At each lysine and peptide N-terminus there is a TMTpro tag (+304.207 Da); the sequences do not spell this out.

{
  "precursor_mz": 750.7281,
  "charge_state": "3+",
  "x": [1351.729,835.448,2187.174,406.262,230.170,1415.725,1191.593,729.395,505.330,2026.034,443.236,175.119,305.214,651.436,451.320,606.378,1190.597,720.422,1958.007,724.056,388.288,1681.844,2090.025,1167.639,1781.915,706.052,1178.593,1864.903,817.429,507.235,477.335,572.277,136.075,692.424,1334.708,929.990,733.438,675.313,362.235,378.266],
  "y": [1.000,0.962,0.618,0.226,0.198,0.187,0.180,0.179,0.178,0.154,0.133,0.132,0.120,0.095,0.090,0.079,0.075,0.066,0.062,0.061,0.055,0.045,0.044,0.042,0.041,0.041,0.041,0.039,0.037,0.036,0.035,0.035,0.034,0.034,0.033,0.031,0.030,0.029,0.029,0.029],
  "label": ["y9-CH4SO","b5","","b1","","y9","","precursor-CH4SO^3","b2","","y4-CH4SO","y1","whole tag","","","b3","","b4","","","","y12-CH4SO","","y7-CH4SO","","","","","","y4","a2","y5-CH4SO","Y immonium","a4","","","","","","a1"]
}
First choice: TVTNDPSYKENAM(ox)R
Est. probability: 99%
Not ruled out: none found
Mods: oxidation on M13
Calculated mass: 2249.1607 Da
Backbone bonds with an ion: 7 of 13
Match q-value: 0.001
Protein's organism: Mus musculus
Residues the ladder does not order: P6-E10, N11-M13

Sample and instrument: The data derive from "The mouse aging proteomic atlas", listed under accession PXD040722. The specimen is from Mus musculus. Protein digestion was performed with trypsin. Source instrument: Orbitrap Fusion Lumos.